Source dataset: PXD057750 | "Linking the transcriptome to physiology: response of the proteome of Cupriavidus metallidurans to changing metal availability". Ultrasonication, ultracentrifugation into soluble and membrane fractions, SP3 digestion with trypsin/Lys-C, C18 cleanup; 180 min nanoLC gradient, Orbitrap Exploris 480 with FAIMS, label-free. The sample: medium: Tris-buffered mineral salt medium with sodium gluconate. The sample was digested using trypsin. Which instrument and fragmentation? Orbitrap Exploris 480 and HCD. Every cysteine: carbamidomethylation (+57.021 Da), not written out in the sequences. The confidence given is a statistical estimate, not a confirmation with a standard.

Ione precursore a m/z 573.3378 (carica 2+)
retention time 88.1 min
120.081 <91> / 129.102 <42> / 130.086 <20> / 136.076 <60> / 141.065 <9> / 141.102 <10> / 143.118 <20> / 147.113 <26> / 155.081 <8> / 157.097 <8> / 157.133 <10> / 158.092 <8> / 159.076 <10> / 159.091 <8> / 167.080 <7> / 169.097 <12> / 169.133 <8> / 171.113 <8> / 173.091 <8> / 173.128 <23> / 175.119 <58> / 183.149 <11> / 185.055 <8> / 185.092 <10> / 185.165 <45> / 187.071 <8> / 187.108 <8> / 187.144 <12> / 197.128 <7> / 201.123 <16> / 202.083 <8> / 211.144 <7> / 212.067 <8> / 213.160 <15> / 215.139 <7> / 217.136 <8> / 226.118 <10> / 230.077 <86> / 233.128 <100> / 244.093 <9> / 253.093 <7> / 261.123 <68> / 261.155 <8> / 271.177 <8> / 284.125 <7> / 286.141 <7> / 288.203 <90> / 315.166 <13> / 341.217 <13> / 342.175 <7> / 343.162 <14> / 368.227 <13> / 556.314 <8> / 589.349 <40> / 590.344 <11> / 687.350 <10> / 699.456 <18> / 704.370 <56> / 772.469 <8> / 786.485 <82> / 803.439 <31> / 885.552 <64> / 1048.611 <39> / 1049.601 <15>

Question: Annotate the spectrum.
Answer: y1+ +R at 175.119; y2+ +I at 288.203; y7+ at 699.456; y8+ +S at 786.485; y9+ +V at 885.552; y10+ +Y at 1048.611; b2+ +PY at 261.123; y1-NH3+ at 158.092; y2-NH3+ at 271.177; a2+ at 233.128; internal GL-CO at 143.118; internal VS-H2O at 169.097; internal GL at 171.113; internal VS at 187.108; internal SGG at 202.083; internal SGGL at 315.166; internal GGLL at 341.217; imm(Y) at 136.076

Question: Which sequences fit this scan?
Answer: PYVSGGLLAIR
Assignment confidence: very strong, 99%